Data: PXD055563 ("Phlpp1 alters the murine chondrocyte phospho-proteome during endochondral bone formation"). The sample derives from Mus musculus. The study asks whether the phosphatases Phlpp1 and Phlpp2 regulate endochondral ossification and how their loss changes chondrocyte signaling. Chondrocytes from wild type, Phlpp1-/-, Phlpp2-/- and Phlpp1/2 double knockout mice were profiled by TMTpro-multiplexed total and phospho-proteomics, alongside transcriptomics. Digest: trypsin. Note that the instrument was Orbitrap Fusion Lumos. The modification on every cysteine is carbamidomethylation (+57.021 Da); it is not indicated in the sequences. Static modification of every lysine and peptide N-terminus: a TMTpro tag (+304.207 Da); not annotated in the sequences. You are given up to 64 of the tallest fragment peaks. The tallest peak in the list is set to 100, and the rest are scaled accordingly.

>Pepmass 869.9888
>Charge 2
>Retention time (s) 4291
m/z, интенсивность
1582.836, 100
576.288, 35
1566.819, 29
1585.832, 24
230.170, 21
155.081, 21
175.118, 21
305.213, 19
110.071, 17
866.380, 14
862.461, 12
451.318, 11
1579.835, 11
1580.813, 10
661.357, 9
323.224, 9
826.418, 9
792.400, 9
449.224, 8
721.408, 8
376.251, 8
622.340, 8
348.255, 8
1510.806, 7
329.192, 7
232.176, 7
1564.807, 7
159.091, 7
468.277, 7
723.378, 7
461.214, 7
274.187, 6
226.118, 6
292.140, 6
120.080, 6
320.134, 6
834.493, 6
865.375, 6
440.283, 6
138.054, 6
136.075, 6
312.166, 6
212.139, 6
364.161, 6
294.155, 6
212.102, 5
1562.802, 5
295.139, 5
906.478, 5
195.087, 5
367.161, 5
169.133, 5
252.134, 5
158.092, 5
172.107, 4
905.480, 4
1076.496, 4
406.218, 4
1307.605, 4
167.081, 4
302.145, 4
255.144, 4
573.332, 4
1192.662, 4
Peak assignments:
- 110.071: imm(H)
- 158.092: y1-NH3
- 175.118: y1
- 255.144: y2-NH3
- 292.140: HGP internal
- 294.155: GVH internal
- 305.213: intact tag
- 312.166: y3-NH3
- 329.192: y3
- 348.255: a1
- 376.251: b1
- 449.224: y4-NH3
- 622.340: y6
- 661.357: b4
- 721.408: y7
- 792.400: b5
- 834.493: y8
- 905.480: b6
- 1192.662: y11
Candidates, best first: {"AGNNMLLVGVHGPR": 0.99}
PTMs: only the fixed ones
Chemical formula: C69[13C]7H128N22[15N]2O20S
Intensity explained: 25%
Bond coverage: 9 of 13
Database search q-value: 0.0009
Protein: Filamin-A (Flna, Q8BTM8)
Residues: 2585-2598
Organism: Mus musculus
Measured neutral mass: 1737.963 Da
Residues the ladder does not order: G2-N3, G9-H11, G12-P13